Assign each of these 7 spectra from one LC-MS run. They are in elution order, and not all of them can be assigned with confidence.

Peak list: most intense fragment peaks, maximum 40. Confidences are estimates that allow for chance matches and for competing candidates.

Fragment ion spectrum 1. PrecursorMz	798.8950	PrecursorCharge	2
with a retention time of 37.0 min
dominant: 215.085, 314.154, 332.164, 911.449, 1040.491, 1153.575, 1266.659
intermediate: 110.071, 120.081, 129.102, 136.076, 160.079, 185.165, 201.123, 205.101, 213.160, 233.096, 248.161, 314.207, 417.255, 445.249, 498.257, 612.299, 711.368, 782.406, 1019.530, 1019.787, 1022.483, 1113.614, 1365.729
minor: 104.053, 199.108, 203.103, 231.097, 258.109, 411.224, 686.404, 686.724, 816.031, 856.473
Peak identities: nothing assigned
Call: no reliable match
Seems to contain ions of: MTVLLEEAVNSYTK [z=2] - 233.096: b2; 248.161: y2; 332.164: b3; 411.224: y3; 445.249: b4; 498.257: y4; 612.299: y5; 711.368: y6; 782.406: y7; 911.449: y8; 1040.491: y9; 1153.575: y10; 1266.659: y11; 1365.729: y12

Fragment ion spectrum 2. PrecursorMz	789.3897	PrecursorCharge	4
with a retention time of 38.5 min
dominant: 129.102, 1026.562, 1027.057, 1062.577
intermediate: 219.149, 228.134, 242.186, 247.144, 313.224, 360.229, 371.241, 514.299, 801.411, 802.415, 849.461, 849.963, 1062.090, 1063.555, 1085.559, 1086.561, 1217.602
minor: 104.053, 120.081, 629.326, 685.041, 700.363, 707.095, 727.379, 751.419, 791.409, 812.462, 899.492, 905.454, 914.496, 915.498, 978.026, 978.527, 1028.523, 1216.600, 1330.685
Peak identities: nothing assigned
Call: not identified
Seems to contain ions of: VFLMGNLTADPELR [z=2] - 247.144: b2; 360.229: b3; 514.299: y4; 629.326: y5; 700.363: y6; 801.411: y7; 914.496: y8; 1085.559: y10; 1216.600: y11

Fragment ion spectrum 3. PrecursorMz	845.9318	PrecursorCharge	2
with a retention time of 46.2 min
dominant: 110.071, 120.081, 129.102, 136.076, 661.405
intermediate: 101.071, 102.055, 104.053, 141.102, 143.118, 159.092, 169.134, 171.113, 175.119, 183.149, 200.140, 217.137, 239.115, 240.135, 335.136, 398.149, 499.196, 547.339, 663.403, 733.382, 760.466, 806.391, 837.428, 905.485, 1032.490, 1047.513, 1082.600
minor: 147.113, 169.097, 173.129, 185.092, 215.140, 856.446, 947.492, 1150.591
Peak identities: 175.119: y1 +R; 1047.513: y9; 173.129: a2; 837.428: p-17(2+); 101.071: Q immonium; 102.055: E immonium; 120.081: F immonium
Call: TVQVCLFANNSLEPR
Estimated confidence: 0.30
Other candidates: KEEM(ox)DIMVTGRPIR, 0.25; something unlisted, 0.45

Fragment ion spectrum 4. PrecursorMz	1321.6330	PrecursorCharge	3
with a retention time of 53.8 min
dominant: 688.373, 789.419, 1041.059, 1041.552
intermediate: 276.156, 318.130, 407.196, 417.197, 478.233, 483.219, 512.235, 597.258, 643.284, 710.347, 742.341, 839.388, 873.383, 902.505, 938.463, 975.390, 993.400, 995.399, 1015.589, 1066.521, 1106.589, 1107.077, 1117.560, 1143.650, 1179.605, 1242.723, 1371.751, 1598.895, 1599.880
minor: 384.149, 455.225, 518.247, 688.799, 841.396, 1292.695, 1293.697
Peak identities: nothing assigned
Call: unidentified
Seems to contain ions of: TTDVTGCCTLPEGVEM(ox)VMPGDNVNLEVQLITPIAMEK [z=3] - 276.156: y2; 318.130: b3; 407.196: y3; 417.197: b4; 478.233: y4; 518.247: b5; 688.373: y6; 789.419: y7; 902.505: y8; 1015.589: y9; 1143.650: y10; 1371.751: y12

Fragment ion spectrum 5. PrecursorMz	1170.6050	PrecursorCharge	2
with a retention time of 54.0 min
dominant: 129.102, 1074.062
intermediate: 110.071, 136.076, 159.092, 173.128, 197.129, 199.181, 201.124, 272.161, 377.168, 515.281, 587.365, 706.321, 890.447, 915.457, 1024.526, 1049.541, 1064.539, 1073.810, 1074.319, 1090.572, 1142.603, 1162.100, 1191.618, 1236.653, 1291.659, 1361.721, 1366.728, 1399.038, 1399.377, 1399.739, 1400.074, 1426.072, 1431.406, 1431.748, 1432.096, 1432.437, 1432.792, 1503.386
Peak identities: nothing assigned
Call: no peptide assigned

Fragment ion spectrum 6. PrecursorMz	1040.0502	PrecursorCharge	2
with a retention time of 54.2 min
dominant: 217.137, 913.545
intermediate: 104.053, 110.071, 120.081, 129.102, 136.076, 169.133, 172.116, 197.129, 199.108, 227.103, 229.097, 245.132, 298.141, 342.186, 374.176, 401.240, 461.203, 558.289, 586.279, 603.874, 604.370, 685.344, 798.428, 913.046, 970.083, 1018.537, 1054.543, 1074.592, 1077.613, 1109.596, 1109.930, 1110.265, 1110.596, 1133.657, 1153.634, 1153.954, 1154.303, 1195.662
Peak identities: nothing assigned
Call: not identified

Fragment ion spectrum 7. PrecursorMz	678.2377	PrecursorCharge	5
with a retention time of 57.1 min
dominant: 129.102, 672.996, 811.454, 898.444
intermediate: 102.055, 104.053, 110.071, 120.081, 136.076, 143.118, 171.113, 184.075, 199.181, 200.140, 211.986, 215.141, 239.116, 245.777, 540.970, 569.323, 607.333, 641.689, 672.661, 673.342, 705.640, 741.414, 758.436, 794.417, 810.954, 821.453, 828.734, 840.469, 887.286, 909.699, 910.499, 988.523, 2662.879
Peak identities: nothing assigned
Call: unknown

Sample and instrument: The sample derives from Akkermansia muciniphila ATCC BAA-835. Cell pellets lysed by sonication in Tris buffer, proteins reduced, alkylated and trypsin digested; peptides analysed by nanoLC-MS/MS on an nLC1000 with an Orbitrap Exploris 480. The sample: strain: MucT (ATCC BAA-835); material: cells; medium: basal medium; treatment: vehicle control; time: 12 h. Digest: trypsin. Instrument = Orbitrap Exploris 480; fragmentation = HCD.